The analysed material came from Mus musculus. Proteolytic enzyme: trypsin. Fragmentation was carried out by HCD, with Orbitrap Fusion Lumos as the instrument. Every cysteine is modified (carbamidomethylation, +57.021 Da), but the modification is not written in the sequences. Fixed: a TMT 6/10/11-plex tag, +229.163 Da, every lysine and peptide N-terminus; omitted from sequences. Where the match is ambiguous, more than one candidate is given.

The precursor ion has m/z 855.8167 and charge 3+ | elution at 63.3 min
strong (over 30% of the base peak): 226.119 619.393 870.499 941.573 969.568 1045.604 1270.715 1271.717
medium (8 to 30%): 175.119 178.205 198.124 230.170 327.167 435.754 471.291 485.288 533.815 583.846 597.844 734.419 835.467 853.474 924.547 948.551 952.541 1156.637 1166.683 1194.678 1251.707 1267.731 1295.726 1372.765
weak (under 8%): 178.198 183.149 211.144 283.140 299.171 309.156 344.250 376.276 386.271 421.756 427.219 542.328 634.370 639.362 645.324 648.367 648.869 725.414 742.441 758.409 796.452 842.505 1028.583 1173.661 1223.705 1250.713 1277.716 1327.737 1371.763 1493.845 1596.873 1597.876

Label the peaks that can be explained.
175.119: y1
619.393: y5
734.419: y6
835.467: y7
948.551: y8
1045.604: y9
1173.661: y10
1270.715: y11
1371.763: y12
1596.873: y14
386.271: b1
742.441: b4
870.499: b6
435.754: b6^2
969.568: b7
485.288: b7^2
533.815: b8^2
1194.678: b9
597.844: b9^2
1295.726: b10
648.367: b10^2
1028.583: y9-NH3
1156.637: y10-NH3
725.414: b4-NH3
796.452: b5-NH3
853.474: b6-NH3
952.541: b7-NH3
1277.716: b10-H2O
639.362: b10-H2O^2
842.505: a6
941.573: a7
1166.683: a9
1267.731: a10
183.149: internal PL-CO
198.124: internal PQ-CO
211.144: internal PL
226.119: internal PQ
309.156: internal PQT-H2O
327.167: internal PQT
427.219: internal PLTD
645.324: internal PLTDAF
230.170: tag ion
648.869: b10^2 isotope
1271.717: y11 isotope
1372.765: y12 isotope

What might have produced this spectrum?
RVQEAGVPQTPQPLTDAFLLR
P(correct): 0.99